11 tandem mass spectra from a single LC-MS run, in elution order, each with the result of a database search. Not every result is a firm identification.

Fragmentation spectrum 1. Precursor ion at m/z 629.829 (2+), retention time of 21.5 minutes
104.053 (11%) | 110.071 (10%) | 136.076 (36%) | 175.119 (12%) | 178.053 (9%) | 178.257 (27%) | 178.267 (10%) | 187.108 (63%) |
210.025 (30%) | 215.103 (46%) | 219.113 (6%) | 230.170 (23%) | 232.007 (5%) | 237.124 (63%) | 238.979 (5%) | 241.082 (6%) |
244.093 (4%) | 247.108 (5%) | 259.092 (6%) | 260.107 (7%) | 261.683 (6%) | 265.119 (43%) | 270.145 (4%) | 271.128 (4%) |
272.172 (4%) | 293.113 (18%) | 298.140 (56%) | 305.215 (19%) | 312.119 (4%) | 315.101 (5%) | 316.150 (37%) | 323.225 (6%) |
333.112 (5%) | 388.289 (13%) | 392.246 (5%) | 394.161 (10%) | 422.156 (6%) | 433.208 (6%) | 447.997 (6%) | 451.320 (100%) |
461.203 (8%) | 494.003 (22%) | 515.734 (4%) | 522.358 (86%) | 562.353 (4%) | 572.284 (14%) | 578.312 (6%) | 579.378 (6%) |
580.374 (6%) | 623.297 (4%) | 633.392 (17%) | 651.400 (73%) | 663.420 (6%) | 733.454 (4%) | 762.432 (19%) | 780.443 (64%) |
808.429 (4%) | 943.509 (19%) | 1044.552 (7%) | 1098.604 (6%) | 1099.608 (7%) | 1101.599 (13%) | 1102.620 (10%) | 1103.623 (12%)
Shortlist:
#1 DVTYEEAK[TMTpro] [very strong, 99%]
Peaks accounted for:
451.32 → y_1
522.36 → y_2
651.40 → y_3
780.44 → y_4
187.11 → a_2
237.12 → internal TY-28
298.14 → b_3-18
215.10 → b_2
265.12 → internal TY
316.15 → b_3
136.08 → imm. Y
943.51 → y_5
762.43 → y_4-18
305.22 → whole tag
293.11 → internal YE
633.39 → y_3-18
394.16 → internal TYE
461.20 → b_4-18
1044.55 → y_6
241.08 → internal EE-18
422.16 → internal YEE
259.09 → internal EE
247.11 → internal TY-18

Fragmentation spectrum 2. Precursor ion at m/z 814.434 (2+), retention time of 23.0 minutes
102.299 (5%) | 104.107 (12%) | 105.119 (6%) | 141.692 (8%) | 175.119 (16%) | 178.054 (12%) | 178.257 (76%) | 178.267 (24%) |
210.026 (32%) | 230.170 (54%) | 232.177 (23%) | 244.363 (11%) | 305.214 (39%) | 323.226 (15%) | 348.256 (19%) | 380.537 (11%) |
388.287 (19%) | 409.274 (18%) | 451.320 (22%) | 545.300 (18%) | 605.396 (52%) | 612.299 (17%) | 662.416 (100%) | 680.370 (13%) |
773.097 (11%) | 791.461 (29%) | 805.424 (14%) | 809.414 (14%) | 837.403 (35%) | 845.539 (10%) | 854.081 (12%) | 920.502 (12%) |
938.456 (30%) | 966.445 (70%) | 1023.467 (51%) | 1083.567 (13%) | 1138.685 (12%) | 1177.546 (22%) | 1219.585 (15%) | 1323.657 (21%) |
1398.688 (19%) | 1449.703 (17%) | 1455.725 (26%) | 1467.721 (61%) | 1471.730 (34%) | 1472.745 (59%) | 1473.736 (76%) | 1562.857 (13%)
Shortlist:
#1 [TMTpro]-SH[Oxidation]YEEGPGK[TMTpro] [moderate, 75%]
#2 another sequence or form [very weak, 25%]
Peaks accounted for:
662.42 → y_4
966.45 → b_5
605.40 → y_3
1023.47 → b_6
305.21 → whole tag
837.40 → b_4
938.46 → a_5
791.46 → y_5
1177.55 → b_8
451.32 → y_1
545.30 → b_2
1219.59 → y_8-17
809.41 → a_4
805.42 → prec-18^2
680.37 → a_3
1083.57 → y_7
920.50 → y_6

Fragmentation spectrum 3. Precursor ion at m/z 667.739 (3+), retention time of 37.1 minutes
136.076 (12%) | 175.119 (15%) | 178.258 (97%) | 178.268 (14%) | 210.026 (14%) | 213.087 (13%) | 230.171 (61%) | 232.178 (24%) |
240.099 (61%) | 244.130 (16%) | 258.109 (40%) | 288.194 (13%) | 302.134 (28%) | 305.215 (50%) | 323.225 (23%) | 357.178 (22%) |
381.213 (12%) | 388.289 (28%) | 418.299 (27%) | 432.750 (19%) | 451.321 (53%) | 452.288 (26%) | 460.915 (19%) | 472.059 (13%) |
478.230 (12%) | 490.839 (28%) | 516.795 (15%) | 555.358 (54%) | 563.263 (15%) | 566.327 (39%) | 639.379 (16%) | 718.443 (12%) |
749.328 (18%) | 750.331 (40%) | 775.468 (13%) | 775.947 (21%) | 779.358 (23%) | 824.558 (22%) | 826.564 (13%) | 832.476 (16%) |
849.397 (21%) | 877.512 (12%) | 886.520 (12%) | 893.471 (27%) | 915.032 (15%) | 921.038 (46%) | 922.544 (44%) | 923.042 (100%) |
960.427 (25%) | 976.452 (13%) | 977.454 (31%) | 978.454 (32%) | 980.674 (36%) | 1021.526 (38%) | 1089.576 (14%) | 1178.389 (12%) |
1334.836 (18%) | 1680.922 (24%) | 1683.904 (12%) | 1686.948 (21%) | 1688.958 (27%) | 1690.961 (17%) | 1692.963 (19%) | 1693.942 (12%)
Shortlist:
#1 [TMTpro]-FNTPQ[Deamidated]QPK[TMTpro]K[TMTpro] [strong, 90%]
#2 [TMTpro]-FNTPQQ[Deamidated]PK[TMTpro]K[TMTpro] [very weak, 5%]
Positional isomers that this scan does not fully resolve.
Peaks accounted for (best match):
451.32 → y_1
305.22 → whole tag
566.33 → b_2
1021.53 → b_6
980.67 → y_3
490.84 → y_3^2
893.47 → b_5
452.29 → b_1
775.95 → b_8^2
1334.84 → y_6
639.38 → a_3
775.47 → y_8^2
718.44 → y_7^2

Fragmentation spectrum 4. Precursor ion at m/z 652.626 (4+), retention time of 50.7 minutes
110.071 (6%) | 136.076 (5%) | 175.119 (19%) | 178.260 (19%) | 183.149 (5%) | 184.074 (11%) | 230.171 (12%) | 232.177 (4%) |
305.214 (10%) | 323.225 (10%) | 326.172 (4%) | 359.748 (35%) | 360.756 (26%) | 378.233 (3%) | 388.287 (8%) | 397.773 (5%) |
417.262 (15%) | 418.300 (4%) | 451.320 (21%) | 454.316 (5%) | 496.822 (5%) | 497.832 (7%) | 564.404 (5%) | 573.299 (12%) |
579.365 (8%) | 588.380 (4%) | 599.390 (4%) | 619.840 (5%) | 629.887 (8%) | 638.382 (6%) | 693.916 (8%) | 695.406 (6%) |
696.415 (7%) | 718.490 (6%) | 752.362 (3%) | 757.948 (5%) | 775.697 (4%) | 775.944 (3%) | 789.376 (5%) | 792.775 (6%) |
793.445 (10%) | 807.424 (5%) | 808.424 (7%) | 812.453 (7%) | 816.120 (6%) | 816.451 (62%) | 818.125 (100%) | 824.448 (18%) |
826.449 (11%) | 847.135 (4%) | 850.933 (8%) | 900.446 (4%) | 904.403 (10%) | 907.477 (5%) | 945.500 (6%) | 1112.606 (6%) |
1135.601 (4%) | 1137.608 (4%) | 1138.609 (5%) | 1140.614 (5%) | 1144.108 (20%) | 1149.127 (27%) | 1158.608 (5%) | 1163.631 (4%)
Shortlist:
#1 [TMTpro]-GK[TMTpro]LSYTQQM[Oxidation]ED[Dehydrated]LK[TMTpro]R [weak, 50%]
#2 [TMTpro]-GK[TMTpro]LSYTQQM[Oxidation]E[Dehydrated]DLK[TMTpro]R [weak, 40%]
Positional isomers that this scan does not fully resolve.
Peaks accounted for (best match):
360.76 → y_3^2
175.12 → y_1
305.21 → whole tag
850.93 → y_11^2
579.37 → b_5^2
629.89 → b_6^2
693.92 → b_7^2
497.83 → b_4^2
757.95 → b_8^2
397.77 → b_2^2
136.08 → imm. Y
907.48 → y_12^2
454.32 → b_3^2
807.42 → y_10^2

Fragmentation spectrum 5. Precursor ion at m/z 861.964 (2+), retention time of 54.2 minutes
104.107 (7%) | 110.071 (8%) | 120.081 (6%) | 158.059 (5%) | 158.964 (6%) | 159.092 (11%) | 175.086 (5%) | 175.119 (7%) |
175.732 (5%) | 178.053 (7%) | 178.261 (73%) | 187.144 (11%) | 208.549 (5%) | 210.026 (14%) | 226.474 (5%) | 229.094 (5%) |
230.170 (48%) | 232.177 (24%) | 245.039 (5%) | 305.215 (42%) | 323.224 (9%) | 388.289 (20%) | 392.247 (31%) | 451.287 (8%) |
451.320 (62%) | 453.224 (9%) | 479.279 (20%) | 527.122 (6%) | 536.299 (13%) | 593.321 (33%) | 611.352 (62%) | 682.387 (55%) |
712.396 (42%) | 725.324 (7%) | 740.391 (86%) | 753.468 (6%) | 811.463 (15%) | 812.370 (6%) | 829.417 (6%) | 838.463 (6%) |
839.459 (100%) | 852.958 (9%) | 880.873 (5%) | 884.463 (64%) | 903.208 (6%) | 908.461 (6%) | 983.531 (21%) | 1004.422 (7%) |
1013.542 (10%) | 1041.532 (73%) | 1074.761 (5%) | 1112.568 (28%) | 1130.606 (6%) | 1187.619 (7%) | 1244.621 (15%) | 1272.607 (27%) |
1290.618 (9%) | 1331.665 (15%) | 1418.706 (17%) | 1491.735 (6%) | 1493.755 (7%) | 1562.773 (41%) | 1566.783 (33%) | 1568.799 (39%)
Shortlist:
#1 [TMTpro]-SSGGFVW[Oxidation]AC[Carbamidomethyl]K[TMTpro] [strong, 90%]
Peaks accounted for:
839.46 → b_6
740.39 → b_5
1041.53 → b_7
884.46 → y_4
611.35 → y_2
451.32 → y_1
682.39 → y_3
305.22 → whole tag
712.40 → a_5
593.32 → b_4
392.25 → b_1
1112.57 → b_8
1272.61 → b_9
983.53 → y_5
479.28 → b_2
1331.67 → y_9
811.46 → a_6
536.30 → b_3
159.09 → imm. W
1013.54 → a_7
852.96 → prec-18^2
451.29 → a_2
1187.62 → y_7
1130.61 → y_6
120.08 → imm. F

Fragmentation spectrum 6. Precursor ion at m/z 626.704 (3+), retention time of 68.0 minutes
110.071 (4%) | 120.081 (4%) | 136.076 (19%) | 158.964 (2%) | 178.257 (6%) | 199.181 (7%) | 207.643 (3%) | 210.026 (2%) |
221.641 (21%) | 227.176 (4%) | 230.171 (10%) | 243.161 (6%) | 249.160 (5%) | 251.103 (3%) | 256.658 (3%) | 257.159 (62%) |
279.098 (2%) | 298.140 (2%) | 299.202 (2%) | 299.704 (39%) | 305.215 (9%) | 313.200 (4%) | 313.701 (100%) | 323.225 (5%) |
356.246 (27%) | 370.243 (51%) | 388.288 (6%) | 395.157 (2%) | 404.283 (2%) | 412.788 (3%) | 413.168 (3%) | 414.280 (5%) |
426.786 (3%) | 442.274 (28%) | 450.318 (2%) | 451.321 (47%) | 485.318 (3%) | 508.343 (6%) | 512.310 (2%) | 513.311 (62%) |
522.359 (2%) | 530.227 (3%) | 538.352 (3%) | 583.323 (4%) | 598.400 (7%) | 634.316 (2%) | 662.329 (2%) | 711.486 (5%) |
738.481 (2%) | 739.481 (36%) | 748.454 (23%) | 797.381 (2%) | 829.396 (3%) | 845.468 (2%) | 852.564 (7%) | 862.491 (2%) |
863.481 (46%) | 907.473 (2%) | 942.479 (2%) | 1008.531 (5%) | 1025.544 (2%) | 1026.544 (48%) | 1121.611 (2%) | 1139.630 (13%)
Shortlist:
#1 [TMTpro]-HALIIYDD[Dehydrated]LSK[TMTpro] [strong, 85%]
#2 another sequence or form [very weak, 15%]
Peaks accounted for:
313.70 → b_3^2
257.16 → b_2^2
513.31 → b_2
370.24 → b_4^2
1026.54 → y_6
451.32 → y_1
863.48 → y_5
739.48 → b_4
442.27 → b_1
748.45 → y_4
221.64 → b_1^2
136.08 → imm. Y
1139.63 → y_7
305.22 → whole tag
598.40 → a_3
199.18 → internal LI-28
852.56 → b_5
711.49 → a_4
1008.53 → y_6-18
414.28 → a_1
110.07 → imm. H
227.18 → internal LI
426.79 → b_5^2
485.32 → a_2
538.35 → y_2
413.17 → internal DD[Dehydrated]LS
251.10 → internal YD-28
845.47 → y_5-18
298.14 → internal D[Dehydrated]LS
279.10 → internal YD
1121.61 → y_7-18

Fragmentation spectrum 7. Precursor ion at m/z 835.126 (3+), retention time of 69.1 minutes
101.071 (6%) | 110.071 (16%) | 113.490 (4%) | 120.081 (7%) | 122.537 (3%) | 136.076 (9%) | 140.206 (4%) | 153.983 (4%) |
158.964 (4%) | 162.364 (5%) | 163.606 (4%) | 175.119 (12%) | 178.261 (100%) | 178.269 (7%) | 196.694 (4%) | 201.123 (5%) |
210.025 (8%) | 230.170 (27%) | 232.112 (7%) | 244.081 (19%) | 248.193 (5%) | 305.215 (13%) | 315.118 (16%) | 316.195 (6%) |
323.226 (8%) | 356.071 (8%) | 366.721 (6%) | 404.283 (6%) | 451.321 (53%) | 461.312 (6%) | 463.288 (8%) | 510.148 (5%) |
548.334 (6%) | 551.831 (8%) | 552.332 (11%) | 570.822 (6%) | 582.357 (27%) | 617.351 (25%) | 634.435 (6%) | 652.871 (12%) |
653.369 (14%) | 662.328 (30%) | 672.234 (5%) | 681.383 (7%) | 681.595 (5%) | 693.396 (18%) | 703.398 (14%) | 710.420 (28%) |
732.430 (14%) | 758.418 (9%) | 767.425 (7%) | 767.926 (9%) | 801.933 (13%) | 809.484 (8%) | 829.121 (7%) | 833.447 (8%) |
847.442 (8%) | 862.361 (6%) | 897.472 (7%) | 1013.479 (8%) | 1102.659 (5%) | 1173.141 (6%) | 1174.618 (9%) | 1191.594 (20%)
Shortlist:
#1 [TMTpro]-RVGDTVLGMATQC[Carbamidomethyl]VQMK[TMTpro] as its M+1 isotope [very strong, 99%]
Peaks accounted for:
451.32 → y_1
710.42 → y_3
582.36 → y_2
617.35 → b_9^2
693.40 → y_3-17
653.37 → b_10^2+i
703.40 → b_11^2
732.43 → b_4
305.22 → whole tag
652.87 → b_10^2
552.33 → b_8^2+i
767.93 → b_12^2+i
758.42 → b_12-18^2
551.83 → b_8^2
847.44 → b_13^2
809.48 → y_4
829.12 → prec-17^3
767.43 → b_12^2
366.72 → b_4^2
461.31 → b_1
101.07 → imm. Q
1102.66 → b_8

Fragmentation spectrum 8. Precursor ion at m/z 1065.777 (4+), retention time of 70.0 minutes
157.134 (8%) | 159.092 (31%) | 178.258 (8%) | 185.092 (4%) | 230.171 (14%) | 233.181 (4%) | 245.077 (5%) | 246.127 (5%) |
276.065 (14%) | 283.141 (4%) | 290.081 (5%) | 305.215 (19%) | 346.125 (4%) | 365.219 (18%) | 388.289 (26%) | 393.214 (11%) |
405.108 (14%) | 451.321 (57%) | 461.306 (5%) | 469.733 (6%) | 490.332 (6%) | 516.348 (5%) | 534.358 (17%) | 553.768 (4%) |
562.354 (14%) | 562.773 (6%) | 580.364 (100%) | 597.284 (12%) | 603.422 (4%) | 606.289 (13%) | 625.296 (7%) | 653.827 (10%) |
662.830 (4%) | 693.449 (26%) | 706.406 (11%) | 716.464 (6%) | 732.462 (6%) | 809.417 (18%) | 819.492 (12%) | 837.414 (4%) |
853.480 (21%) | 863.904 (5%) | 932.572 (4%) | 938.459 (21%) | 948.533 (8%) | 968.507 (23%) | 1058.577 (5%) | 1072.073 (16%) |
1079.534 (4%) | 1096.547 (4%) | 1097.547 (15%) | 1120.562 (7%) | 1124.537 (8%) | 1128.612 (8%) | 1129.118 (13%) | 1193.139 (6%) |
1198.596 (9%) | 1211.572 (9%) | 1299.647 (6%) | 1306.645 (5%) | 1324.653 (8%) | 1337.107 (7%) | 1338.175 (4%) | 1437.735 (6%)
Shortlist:
#1 TK[TMTpro]C[Carbamidomethyl]DEWSIISEGK[TMTpro]IEC[Carbamidomethyl]ESAETTEDC[Carbamidomethyl]IEK[TMTpro] [strong, 95%]
Peaks accounted for:
580.36 → y_2
451.32 → y_1
159.09 → imm. W
693.45 → y_3
968.51 → y_5
938.46 → b_5
853.48 → y_4
305.22 → whole tag
809.42 → b_4
534.36 → b_2
1072.07 → b_13^2
1097.55 → y_6
405.11 → internal C[Carbamidomethyl]DE
562.35 → y_2-18
276.07 → internal C[Carbamidomethyl]D
1129.12 → b_14^2+i
606.29 → b_7^2
597.28 → b_7-18^2
706.41 → internal SEGK[TMTpro]
653.83 → b_8-18^2
1211.57 → b_7
1198.60 → y_7
1128.61 → b_14^2
1124.54 → b_6
1324.65 → b_8
1193.14 → b_15^2
1299.65 → y_8
1437.74 → b_9
562.77 → b_6^2
469.73 → b_5^2
732.46 → internal EGK[TMTpro]I
490.33 → internal GK[TMTpro]
516.35 → b_2-18
1306.65 → b_8-18
290.08 → internal EC[Carbamidomethyl]
245.08 → internal DE
553.77 → b_6-18^2
1096.55 → a_6
1079.53 → y_6-18
346.13 → internal TED
837.41 → internal K[TMTpro]C[Carbamidomethyl]DE
662.83 → b_8^2

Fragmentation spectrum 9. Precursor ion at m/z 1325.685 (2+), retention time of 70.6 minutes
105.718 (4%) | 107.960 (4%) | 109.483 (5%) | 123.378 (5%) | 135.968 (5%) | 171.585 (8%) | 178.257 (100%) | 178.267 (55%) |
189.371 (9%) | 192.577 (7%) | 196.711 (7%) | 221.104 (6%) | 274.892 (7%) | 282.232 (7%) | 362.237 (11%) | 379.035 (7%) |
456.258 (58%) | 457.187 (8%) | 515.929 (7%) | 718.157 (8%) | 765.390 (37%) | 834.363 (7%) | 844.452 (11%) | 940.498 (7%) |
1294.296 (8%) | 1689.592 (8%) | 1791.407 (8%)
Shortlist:
#1 [TMTpro]-GAPAQDPVFTALAPEDPPDPSPR as its M+1 isotope [weak, 60%]
#2 another sequence or form [weak, 40%]
Peaks accounted for:
456.26 → y_4
765.39 → y_7
362.24 → b_1
844.45 → b_6

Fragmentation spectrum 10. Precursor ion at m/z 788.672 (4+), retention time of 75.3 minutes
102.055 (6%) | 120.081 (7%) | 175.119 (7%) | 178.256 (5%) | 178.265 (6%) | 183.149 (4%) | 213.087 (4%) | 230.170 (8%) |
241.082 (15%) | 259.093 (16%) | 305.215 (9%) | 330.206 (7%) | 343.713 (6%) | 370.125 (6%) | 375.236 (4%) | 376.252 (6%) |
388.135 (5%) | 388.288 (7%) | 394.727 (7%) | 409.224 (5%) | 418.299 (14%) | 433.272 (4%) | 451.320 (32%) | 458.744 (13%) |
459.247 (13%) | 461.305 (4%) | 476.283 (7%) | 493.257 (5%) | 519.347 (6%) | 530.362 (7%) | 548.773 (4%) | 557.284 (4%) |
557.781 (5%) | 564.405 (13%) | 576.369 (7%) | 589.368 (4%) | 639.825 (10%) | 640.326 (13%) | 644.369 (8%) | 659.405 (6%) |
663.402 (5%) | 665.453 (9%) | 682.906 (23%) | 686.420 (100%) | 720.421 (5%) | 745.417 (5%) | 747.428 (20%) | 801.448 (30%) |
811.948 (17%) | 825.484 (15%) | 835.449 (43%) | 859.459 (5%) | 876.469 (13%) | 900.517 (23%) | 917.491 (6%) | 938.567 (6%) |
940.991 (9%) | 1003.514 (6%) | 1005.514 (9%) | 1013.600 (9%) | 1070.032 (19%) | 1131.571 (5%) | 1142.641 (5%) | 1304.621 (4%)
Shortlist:
#1 [TMTpro]-LTGSGDPK[TMTpro]EEEEEELVDPLTTVR [very strong, 99%]
Peaks accounted for:
686.42 → y_6
835.45 → b_6
801.45 → y_7
682.91 → b_8^2
900.52 → y_8
747.43 → b_9^2
1070.03 → b_14^2
811.95 → b_10^2
259.09 → internal EE
241.08 → internal EE-18
418.30 → b_1
876.47 → b_11^2
940.99 → b_12^2
305.22 → whole tag
1013.60 → y_9
1005.51 → b_13^2
576.37 → b_3
476.28 → y_4
175.12 → y_1
530.36 → internal PK[TMTpro]
917.49 → internal PK[TMTpro]EEE
519.35 → b_2
343.71 → y_6^2
102.06 → imm. E
659.41 → internal PK[TMTpro]E
370.13 → internal EEE-18
720.42 → b_5
663.40 → b_4
1142.64 → y_10
388.14 → internal EEE
589.37 → y_5
213.09 → internal DP
375.24 → y_3

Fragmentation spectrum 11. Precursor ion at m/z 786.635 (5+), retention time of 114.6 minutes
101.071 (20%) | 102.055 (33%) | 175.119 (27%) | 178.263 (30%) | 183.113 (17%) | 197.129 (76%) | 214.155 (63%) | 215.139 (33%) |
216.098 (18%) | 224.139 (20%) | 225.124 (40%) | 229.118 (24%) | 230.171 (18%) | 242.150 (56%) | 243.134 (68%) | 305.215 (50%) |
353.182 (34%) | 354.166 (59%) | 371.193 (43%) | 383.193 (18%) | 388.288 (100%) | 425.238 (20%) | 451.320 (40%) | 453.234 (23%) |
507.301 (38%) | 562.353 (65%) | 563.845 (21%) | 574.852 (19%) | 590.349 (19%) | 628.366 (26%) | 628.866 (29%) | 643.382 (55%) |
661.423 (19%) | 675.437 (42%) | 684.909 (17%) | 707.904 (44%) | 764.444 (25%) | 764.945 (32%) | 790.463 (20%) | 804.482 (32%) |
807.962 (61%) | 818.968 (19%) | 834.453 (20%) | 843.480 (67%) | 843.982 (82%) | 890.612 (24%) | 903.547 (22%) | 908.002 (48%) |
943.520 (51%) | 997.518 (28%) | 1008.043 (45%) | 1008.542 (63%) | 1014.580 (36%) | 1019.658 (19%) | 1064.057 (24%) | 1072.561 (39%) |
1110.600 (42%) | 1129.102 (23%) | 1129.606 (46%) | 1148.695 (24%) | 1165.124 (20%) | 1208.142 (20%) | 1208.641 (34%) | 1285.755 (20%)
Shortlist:
#1 QLEVEK[TMTpro]LELQSALEEAEASLEHEEGK[TMTpro]ILR [very strong, 99%]
Peaks accounted for:
843.98 → y_12^2+i
243.13 → internal LE
843.48 → y_12^2
562.35 → internal EK[TMTpro]
214.16 → a_2
1008.54 → y_15^2+i
807.96 → y_11^2
354.17 → b_3-17
242.15 → b_2
643.38 → y_8^2
943.52 → y_14^2
305.22 → whole tag
908.00 → y_13^2
1129.61 → y_17^2+i
1008.04 → y_15^2
707.90 → y_9^2
371.19 → b_3
675.44 → internal EK[TMTpro]L
225.12 → b_2-17
1072.56 → y_16^2
507.30 → b_6-18^2
1014.58 → b_6-17
353.18 → b_3-18
1208.64 → y_19^2+i
215.14 → internal LE-28
102.06 → imm. E
804.48 → internal EK[TMTpro]LE
764.95 → y_10^2+i
628.87 → b_8-18^2+i
175.12 → y_1
628.37 → b_8-18^2
764.44 → y_10^2
890.61 → y_5
1064.06 → y_16-17^2
1148.70 → y_7
229.12 → internal EV
1129.10 → y_17^2
453.23 → b_4-17
563.85 → b_7-18^2
224.14 → b_2-18
1285.76 → y_8
1208.14 → y_19^2
101.07 → a_1
790.46 → internal EVEK[TMTpro]
1019.66 → y_6
661.42 → internal VEK[TMTpro]
574.85 → y_7^2
216.10 → internal QS
684.91 → b_9-18^2

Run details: organism=Mus musculus. The sample: material: heart. Protease used: trypsin. Fragmentation: HCD; instrument: Orbitrap Fusion Lumos.